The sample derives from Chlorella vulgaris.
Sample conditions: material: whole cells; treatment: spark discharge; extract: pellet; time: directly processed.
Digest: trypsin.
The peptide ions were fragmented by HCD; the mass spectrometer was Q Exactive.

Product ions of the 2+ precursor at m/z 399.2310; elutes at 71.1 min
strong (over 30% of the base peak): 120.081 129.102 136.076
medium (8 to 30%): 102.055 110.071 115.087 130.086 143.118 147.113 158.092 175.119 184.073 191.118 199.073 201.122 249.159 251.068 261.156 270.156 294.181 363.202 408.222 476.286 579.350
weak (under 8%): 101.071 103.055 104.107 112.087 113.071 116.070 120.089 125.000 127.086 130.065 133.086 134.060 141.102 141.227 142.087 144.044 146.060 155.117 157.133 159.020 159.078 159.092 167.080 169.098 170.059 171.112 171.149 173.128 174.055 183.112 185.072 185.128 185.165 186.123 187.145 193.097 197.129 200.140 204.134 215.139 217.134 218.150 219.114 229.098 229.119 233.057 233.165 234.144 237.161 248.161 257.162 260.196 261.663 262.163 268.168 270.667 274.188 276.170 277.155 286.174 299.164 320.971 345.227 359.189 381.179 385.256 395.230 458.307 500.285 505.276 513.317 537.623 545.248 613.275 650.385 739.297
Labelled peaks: imm(F) (120.081) | y1-H2O (129.102) | y1-NH3 (130.086) | y1 (147.113) | a2 (191.118) | b2 (219.114) | internal ALT-H2O (268.168) | y2-H2O (276.170) | y2-NH3 (277.155) | internal ALT (286.174) | y2 (294.181) | y3 (395.230) | y5 (579.350) | y6 (650.385)
Candidates:
#1 FAALTFK, 90%
Elemental formula: C40H60N8O9
Monoisotopic mass: 796.4483 Da
Bonds covered: 5 of 6
Source protein: Plastid lipid-associated protein/fibrillin conserved domain-containing protein (D9Q98_007444, A0A9D4YVL5)
Protein's organism: Chlorella vulgaris
Order not shown by the fragments: A3-L4